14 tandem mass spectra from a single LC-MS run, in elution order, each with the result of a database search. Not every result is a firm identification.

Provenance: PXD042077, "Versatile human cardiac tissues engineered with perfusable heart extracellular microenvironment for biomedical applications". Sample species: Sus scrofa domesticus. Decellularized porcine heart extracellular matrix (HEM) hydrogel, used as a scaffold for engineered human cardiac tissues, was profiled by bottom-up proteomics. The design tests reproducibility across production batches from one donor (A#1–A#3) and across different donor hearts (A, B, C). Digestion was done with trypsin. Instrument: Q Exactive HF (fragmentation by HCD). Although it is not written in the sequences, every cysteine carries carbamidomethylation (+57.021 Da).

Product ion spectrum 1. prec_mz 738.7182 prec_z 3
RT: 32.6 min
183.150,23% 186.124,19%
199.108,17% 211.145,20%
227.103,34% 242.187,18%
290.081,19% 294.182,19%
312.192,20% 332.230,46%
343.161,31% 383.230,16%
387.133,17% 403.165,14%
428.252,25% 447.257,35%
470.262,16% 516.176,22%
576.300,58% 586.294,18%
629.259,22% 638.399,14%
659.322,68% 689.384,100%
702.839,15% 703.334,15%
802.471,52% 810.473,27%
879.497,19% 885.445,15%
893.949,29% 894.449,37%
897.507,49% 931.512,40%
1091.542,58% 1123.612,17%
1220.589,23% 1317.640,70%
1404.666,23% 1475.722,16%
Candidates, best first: {"LKGEPLTASPECEIIEDGKK": 0.99}
Modified residues: only the fixed ones
Theoretical neutral mass: 2213.1249 Da
Mass error: +3.5 ppm
Bond coverage: 13 of 19
Peaks accounted for: 183.150 [int PL-CO], 186.124 [int KG], 199.108 [int EP-CO], 211.145 [int PL], 227.103 [int EP], 242.187 [b2], 290.081 [int EC], 294.182 [int PLT-H2O], 312.192 [int PLT], 332.230 [y3], 383.230 [int PLTA], 387.133 [int PEC], 403.165 [int CEI], 428.252 [b4], 447.257 [y4], 470.262 [int PLTAS], 516.176 [int PECE], 576.300 [y5], 629.259 [int PECEI], 659.322 [y11++], 689.384 [y6], 702.839 [y12++], 703.334 [y12++ M+1], 802.471 [y7], 810.473 [b8], 879.497 [b9-H2O], 885.445 [y16-NH3++], 893.949 [y16++], 894.449 [y16++ M+1], 897.507 [b9], 931.512 [y8], 1091.542 [y9], 1123.612 [b11], 1220.589 [y10], 1317.640 [y11], 1404.666 [y12], 1475.722 [y13]

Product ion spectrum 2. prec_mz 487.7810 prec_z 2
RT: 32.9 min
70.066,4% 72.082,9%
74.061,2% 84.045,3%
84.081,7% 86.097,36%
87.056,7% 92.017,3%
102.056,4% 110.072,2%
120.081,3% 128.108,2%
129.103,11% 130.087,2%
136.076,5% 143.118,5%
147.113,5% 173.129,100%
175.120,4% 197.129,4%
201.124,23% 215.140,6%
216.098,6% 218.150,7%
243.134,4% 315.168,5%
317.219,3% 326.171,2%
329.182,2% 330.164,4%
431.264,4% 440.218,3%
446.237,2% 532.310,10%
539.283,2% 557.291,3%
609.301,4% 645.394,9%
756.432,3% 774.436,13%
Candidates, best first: {"SLEITNVAK": 0.99}
Modified residues: none
Theoretical neutral mass: 973.5444 Da
Mass error: +3.1 ppm
Bond coverage: 7 of 8
Peaks accounted for: 72.082 [imm. V], 74.061 [imm. T], 84.045 [imm. E-H2O], 84.081 [imm. K-NH3], 86.097 [imm. L/I], 87.056 [imm. N], 102.056 [imm. E], 129.103 [y1-H2O], 130.087 [y1-NH3], 147.113 [y1], 173.129 [a2], 197.129 [int IT-H2O], 201.124 [b2], 215.140 [int IT], 216.098 [int TN], 218.150 [y2], 243.134 [int LE], 315.168 [int TNV], 317.219 [y3], 329.182 [int ITN], 330.164 [b3], 431.264 [y4], 532.310 [y5], 645.394 [y6], 756.432 [y7-H2O], 774.436 [y7]

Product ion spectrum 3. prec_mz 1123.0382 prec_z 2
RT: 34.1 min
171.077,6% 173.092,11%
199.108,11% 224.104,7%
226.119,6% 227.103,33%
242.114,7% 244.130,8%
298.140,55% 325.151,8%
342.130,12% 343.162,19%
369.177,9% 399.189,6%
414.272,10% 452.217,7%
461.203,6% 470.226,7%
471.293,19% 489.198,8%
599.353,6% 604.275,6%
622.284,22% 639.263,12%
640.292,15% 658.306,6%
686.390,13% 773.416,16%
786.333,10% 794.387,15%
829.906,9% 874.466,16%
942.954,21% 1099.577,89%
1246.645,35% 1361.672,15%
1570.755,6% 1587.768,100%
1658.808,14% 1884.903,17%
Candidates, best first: {"ATSTPEAPEDFPQTSSQGPAVK": 0.99}
Modified residues: none
Theoretical neutral mass: 2244.0546 Da
Mass error: +3.2 ppm
Bond coverage: 13 of 21
Peaks accounted for: 173.092 [b2], 199.108 [int TP], 226.119 [int PQ], 227.103 [int PE], 242.114 [b3-H2O], 298.140 [int PEA], 342.130 [int PED], 343.162 [b4-H2O], 399.189 [int TPEA], 414.272 [y4], 471.293 [y5], 489.198 [int PEDF], 599.353 [y6], 639.263 [int PEAPED], 640.292 [b7-H2O], 658.306 [b7], 686.390 [y7], 773.416 [y8], 794.387 [y15++], 829.906 [y16++], 874.466 [y9], 942.954 [y18++], 1099.577 [y11], 1246.645 [y12], 1361.672 [y13], 1570.755 [y15-NH3], 1587.768 [y15], 1658.808 [y16], 1884.903 [y18]

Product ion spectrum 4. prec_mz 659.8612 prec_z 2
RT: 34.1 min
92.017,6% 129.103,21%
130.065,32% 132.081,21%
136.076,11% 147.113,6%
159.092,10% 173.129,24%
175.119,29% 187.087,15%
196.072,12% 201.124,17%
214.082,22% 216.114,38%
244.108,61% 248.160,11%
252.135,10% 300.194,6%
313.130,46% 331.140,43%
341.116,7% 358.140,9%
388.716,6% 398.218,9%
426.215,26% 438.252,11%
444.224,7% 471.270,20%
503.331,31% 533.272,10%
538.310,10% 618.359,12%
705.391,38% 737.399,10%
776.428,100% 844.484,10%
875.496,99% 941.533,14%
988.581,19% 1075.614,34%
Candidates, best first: {"GWSIVASDVTKR": 0.99}
Modified residues: none
Theoretical neutral mass: 1317.7041 Da
Mass error: +2.8 ppm
Bond coverage: 8 of 11
Peaks accounted for: 159.092 [imm. W], 173.129 [int SI-CO], 175.119 [y1], 201.124 [int SI], 216.114 [a2], 244.108 [b2], 300.194 [int SIV], 313.130 [b3-H2O], 331.140 [b3], 388.716 [y7++], 426.215 [b4-H2O], 438.252 [y8++], 444.224 [b4], 503.331 [y4], 538.310 [y10++], 618.359 [y5], 705.391 [y6], 776.428 [y7], 875.496 [y8], 988.581 [y9], 1075.614 [y10]

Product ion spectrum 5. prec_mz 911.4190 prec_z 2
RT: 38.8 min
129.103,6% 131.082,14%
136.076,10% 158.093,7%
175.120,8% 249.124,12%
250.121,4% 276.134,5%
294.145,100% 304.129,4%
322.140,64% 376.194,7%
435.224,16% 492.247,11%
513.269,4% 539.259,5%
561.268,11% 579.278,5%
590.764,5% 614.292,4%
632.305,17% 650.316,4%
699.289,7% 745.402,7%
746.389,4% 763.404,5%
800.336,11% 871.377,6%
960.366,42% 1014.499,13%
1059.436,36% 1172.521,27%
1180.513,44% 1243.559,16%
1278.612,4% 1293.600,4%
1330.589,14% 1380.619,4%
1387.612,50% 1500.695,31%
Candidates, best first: unassigned

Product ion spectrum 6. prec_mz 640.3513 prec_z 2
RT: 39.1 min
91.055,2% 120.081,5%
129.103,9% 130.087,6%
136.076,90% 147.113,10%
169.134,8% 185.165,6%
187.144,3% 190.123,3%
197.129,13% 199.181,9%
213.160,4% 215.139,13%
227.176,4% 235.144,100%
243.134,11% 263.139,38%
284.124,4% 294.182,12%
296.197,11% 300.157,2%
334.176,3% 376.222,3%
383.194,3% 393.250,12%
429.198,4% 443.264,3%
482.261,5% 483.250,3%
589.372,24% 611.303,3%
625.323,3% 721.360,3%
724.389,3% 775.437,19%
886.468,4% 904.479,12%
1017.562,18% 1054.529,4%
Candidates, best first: {"YVLEGEPVVFK": 0.99}
Modified residues: none
Theoretical neutral mass: 1278.6860 Da
Mass error: +1.6 ppm
Bond coverage: 7 of 10
Peaks accounted for: 120.081 [imm. F], 129.103 [y1-H2O], 130.087 [y1-NH3], 136.076 [imm. Y], 147.113 [y1], 169.134 [int PV-CO], 185.165 [int VL-CO], 197.129 [int PV], 213.160 [int VL], 215.139 [int LE-CO], 235.144 [a2], 243.134 [int LE], 263.139 [b2], 284.124 [int GEP], 294.182 [y2], 296.197 [int PVV], 300.157 [int LEG], 376.222 [b3], 383.194 [int GEPV], 393.250 [y3], 429.198 [int LEGE], 443.264 [int PVVF], 589.372 [y5], 775.437 [y7], 886.468 [y8-H2O], 904.479 [y8], 1017.562 [y9]

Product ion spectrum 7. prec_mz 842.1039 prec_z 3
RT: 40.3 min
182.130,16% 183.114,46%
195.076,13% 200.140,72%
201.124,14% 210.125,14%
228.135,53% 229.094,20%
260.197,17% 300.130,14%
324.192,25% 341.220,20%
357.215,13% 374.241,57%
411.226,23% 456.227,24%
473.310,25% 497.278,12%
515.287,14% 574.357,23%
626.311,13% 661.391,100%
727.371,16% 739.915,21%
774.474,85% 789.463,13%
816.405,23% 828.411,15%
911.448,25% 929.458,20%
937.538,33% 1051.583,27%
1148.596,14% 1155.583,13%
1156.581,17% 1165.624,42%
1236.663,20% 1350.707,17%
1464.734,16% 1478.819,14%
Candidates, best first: {"QVLSSETTTLNNANNYLSTVNIK": 0.99}
Modified residues: none
Theoretical neutral mass: 2523.2817 Da
Mass error: +3.2 ppm
Bond coverage: 14 of 22
Peaks accounted for: 183.114 [int LS-H2O], 200.140 [a2], 201.124 [int LS], 210.125 [b2-H2O], 228.135 [b2], 229.094 [int NN], 260.197 [y2], 300.130 [int NNA], 324.192 [b3-NH3], 341.220 [b3], 357.215 [y3-NH3], 374.241 [y3], 411.226 [b4-NH3], 473.310 [y4], 497.278 [b5-H2O], 515.287 [b5], 574.357 [y5], 626.311 [b6-H2O], 661.391 [y6], 727.371 [b7-H2O], 774.474 [y7], 828.411 [b8-H2O], 929.458 [b9-H2O], 937.538 [y8], 1051.583 [y9], 1148.596 [y10-NH3], 1156.581 [b11-H2O], 1165.624 [y10], 1236.663 [y11], 1350.707 [y12]

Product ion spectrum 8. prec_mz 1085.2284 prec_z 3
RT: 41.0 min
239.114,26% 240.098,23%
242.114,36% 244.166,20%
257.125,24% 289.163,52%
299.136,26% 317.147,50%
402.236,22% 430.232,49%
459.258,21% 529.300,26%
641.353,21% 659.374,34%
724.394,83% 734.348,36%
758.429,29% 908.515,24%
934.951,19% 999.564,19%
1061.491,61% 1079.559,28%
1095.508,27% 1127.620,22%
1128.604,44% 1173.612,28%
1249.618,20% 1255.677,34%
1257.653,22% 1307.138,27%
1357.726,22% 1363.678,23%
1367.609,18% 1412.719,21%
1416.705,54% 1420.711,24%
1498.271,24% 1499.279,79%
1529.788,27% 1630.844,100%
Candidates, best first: {"QQPADAAARPGVHETLNEIQQQLQLLDNR": 0.90}
Modified residues: none
Theoretical neutral mass: 3252.6599 Da
Mass error: +1.1 ppm
Bond coverage: 6 of 28
Peaks accounted for: 239.114 [b2-H2O], 240.098 [b2-NH3], 257.125 [b2], 289.163 [y2], 934.951 [b18-NH3++], 999.564 [y8], 1079.559 [precursor-NH3+++], 1127.620 [y9], 1255.677 [y10], 1357.726 [y24++], 1499.279 [y27++]

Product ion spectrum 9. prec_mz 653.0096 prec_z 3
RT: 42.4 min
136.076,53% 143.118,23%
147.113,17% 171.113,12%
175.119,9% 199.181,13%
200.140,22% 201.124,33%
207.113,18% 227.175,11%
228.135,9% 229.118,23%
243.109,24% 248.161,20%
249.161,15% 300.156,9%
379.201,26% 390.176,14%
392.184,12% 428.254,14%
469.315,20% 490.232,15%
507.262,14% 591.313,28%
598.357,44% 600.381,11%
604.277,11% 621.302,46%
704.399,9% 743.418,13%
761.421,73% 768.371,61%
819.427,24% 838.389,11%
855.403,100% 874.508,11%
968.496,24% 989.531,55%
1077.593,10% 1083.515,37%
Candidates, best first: {"GLKGLEYLDLSFNQMTK": 0.99}
Modified residues: none
Theoretical neutral mass: 1956.0026 Da
Mass error: +2.2 ppm
Bond coverage: 13 of 16
Peaks accounted for: 136.076 [imm. Y], 143.118 [a2], 147.113 [y1], 171.113 [b2], 201.124 [int LS], 229.118 [int LD], 243.109 [int NQ], 248.161 [y2], 300.156 [int GLE], 379.201 [y3], 390.176 [int FNQ], 392.184 [int YLD], 428.254 [int KGLE], 469.315 [b5], 490.232 [y4-NH3], 507.262 [y4], 598.357 [b6], 604.277 [y5-NH3], 621.302 [y5], 743.418 [b7-H2O], 761.421 [b7], 768.371 [y6], 855.403 [y7], 874.508 [b8], 968.496 [y8], 989.531 [b9], 1083.515 [y9]

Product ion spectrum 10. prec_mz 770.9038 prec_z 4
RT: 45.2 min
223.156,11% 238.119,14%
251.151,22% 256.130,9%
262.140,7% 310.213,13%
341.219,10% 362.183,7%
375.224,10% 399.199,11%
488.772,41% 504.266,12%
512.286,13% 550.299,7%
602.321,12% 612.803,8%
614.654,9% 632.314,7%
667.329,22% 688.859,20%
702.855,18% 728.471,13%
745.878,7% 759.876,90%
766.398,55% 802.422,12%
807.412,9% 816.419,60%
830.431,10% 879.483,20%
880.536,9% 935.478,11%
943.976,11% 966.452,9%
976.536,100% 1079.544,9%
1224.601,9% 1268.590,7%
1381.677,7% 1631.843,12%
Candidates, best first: unknown

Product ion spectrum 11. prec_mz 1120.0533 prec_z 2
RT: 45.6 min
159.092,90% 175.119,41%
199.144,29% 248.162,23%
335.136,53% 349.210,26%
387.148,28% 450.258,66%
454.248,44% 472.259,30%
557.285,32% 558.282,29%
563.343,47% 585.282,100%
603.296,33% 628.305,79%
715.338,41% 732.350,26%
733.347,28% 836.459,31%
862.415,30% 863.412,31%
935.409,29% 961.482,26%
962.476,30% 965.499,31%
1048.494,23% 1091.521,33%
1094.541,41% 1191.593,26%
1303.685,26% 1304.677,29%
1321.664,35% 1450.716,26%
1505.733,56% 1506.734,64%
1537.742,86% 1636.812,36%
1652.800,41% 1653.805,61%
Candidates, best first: {"VVWSMVSENLEECIITTTK": 0.99}
Modified residues: only the fixed ones
Theoretical neutral mass: 2238.0912 Da
Mass error: +0.4 ppm
Bond coverage: 13 of 18
Peaks accounted for: 159.092 [imm. W], 199.144 [b2], 248.162 [y2], 349.210 [y3], 450.258 [y4], 454.248 [b4-H2O], 472.259 [b4], 563.343 [y5], 585.282 [b5-H2O], 603.296 [b5], 836.459 [y7], 965.499 [y8], 1094.541 [y9], 1321.664 [y11], 1450.716 [y12], 1537.742 [y13], 1636.812 [y14]

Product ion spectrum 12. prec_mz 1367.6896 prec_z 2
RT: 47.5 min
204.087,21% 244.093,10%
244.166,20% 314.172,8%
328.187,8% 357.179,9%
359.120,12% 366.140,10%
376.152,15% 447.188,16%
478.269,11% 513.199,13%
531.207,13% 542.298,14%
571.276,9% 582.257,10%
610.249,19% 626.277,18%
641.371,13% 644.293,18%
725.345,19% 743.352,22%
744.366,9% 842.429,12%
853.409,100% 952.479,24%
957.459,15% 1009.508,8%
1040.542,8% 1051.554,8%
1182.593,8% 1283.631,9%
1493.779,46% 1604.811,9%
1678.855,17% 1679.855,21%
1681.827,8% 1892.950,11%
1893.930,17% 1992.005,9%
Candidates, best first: {"TADQDLVVDVGQPLTMVVPYDAYPK": 0.99}
Modified residues: none
Theoretical neutral mass: 2733.3571 Da
Mass error: +2.7 ppm
Bond coverage: 14 of 24
Peaks accounted for: 244.093 [int DQ], 244.166 [y2], 314.172 [int VVD], 328.187 [int DLV], 357.179 [int QDL], 359.120 [int DQD], 376.152 [int PYD], 447.188 [int PYDA], 478.269 [y4], 513.199 [b5-H2O], 531.207 [b5], 610.249 [int PYDAY], 626.277 [b6-H2O], 641.371 [int PLTMVV], 644.293 [b6], 725.345 [b7-H2O], 743.352 [b7], 842.429 [b8], 853.409 [y7], 952.479 [y8], 957.459 [b9], 1051.554 [y9], 1182.593 [y10], 1283.631 [y11], 1493.779 [y13], 1604.811 [y14-NH3], 1678.855 [y15], 1679.855 [y15 M+1], 1892.950 [y17], 1992.005 [y18]

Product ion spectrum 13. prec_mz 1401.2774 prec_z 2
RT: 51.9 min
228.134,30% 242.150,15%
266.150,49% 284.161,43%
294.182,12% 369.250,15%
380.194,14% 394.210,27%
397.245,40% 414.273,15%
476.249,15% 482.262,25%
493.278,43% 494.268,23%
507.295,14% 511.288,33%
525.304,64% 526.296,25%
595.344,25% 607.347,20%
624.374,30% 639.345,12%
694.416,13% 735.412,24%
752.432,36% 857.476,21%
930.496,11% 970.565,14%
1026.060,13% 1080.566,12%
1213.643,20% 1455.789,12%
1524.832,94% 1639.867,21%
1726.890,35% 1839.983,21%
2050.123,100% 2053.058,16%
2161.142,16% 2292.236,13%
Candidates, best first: {"LNPSVLQPILSDPTLNELYVISTFK": 0.99}
Modified residues: none
Theoretical neutral mass: 2800.5262 Da
Mass error: +5.0 ppm
Bond coverage: 15 of 24
Peaks accounted for: 228.134 [b2], 242.150 [int LQ], 266.150 [int PSV-H2O], 284.161 [int PSV], 294.182 [y2], 394.210 [b4-H2O], 397.245 [int PSVL], 482.262 [y4], 493.278 [b5-H2O], 494.268 [b5-NH3], 511.288 [b5], 525.304 [int PSVLQ], 595.344 [y5], 607.347 [b6-NH3], 624.374 [b6], 694.416 [y6], 735.412 [b7-NH3], 752.432 [b7], 857.476 [y7], 970.565 [y8], 1213.643 [y10], 1524.832 [y13], 1639.867 [y14], 1726.890 [y15], 1839.983 [y16], 2050.123 [y18], 2161.142 [y19-NH3]

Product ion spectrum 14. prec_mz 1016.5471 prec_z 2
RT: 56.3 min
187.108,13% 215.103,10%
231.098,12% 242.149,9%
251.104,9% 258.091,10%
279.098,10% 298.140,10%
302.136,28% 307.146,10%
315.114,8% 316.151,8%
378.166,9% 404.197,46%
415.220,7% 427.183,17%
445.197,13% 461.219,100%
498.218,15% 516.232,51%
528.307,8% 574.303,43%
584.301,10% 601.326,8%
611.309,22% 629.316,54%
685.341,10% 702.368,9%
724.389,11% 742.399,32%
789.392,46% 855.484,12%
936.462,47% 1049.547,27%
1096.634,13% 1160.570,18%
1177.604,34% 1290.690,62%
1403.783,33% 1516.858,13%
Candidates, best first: {"DVTEALILQLFSQIGPCK": 0.99}
Modified residues: only the fixed ones
Theoretical neutral mass: 2031.0711 Da
Mass error: +4.2 ppm
Bond coverage: 15 of 17
Peaks accounted for: 187.108 [a2], 215.103 [b2], 231.098 [int TE], 242.149 [int LQ], 258.091 [int PC], 298.140 [b3-H2O], 302.136 [int TEA], 307.146 [y2], 315.114 [int GPC], 316.151 [b3], 404.197 [y3], 415.220 [int TEAL], 427.183 [b4-H2O], 445.197 [b4], 461.219 [y4], 498.218 [b5-H2O], 516.232 [b5], 574.303 [y5], 611.309 [b6-H2O], 629.316 [b6], 685.341 [y6-NH3], 702.368 [y6], 724.389 [b7-H2O], 742.399 [b7], 789.392 [y7], 855.484 [b8], 936.462 [y8], 1049.547 [y9], 1096.634 [b10], 1160.570 [y10-NH3], 1177.604 [y10], 1290.690 [y11], 1403.783 [y12], 1516.858 [y13]